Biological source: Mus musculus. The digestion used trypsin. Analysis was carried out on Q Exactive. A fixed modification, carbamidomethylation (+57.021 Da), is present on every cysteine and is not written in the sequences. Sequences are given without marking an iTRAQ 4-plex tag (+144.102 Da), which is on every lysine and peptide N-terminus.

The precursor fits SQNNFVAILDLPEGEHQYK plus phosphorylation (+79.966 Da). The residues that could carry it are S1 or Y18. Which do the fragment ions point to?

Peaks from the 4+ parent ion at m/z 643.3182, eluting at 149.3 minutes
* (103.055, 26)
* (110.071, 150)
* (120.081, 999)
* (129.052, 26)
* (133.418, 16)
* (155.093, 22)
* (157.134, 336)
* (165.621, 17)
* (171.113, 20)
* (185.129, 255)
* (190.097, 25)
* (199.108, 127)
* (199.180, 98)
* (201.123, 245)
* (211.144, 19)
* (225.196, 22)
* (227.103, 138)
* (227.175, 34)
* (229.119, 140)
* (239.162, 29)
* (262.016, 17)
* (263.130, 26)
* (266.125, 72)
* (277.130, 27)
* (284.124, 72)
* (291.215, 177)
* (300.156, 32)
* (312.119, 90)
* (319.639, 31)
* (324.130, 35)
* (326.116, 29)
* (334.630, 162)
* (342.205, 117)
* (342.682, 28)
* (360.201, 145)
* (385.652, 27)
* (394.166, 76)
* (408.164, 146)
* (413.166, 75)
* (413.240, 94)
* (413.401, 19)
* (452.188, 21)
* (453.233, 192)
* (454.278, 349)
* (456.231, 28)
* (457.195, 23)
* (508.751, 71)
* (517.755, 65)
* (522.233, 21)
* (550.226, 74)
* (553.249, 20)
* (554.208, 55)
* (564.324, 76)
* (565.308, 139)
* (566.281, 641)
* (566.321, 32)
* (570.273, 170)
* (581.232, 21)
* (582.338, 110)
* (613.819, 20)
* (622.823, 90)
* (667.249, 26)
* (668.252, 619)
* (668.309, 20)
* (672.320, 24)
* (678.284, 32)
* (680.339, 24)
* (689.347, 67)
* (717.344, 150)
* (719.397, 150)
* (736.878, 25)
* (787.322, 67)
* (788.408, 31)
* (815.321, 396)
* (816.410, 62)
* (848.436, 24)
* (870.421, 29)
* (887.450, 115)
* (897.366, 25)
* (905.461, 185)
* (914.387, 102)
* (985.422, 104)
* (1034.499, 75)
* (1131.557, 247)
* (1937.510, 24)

On the basis of y8(2+) at 566.281, b4 at 668.252 and b5 at 815.321, the site that fits is S1, not Y18. The modified site is S1, giving S[Phospho]QNNFVAILDLPEGEHQYK.

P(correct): 0.99
Labelled peaks:
m/z 120.081: immonium F
m/z 566.281: y8(2+)
m/z 668.252: b4
m/z 815.321: b5
m/z 454.278: y2
m/z 157.134: internal AI-28
m/z 185.129: internal AI
m/z 1131.557: y8
m/z 201.123: internal LD-28
m/z 453.233: y6(2+)
m/z 905.461: y6
m/z 291.215: y1
m/z 570.273: b4-98
m/z 719.397: y4
m/z 110.071: immonium H
m/z 717.344: b5-98
m/z 360.201: y4(2+)
m/z 229.119: internal LD
m/z 565.308: y3-17
m/z 227.103: internal PE
m/z 199.108: internal PE-28
m/z 342.205: internal ILD
m/z 887.450: b7-98
m/z 582.338: y3
m/z 985.422: b7
m/z 914.387: b6
m/z 199.180: internal IL-28
m/z 413.240: internal AILD
m/z 622.823: y9(2+)
m/z 564.324: y3-18
m/z 1034.499: y7
m/z 413.166: internal PEGE
m/z 550.226: internal PEGEH
m/z 266.125: internal HQ
m/z 284.124: internal PEG
m/z 508.751: y7-18(2+)
m/z 787.322: a5
m/z 517.755: y7(2+)
m/z 816.410: b6-98
m/z 554.208: b3
m/z 324.130: internal GEH
m/z 227.175: internal IL
m/z 678.284: internal PEGEHQ
m/z 456.231: b3-98
m/z 897.366: b6-17
m/z 736.878: y11(2+)
m/z 680.339: y10(2+)
m/z 848.436: y5
m/z 452.188: internal GEHQ
m/z 613.819: y9-18(2+)
m/z 171.113: internal VA
m/z 211.144: internal LP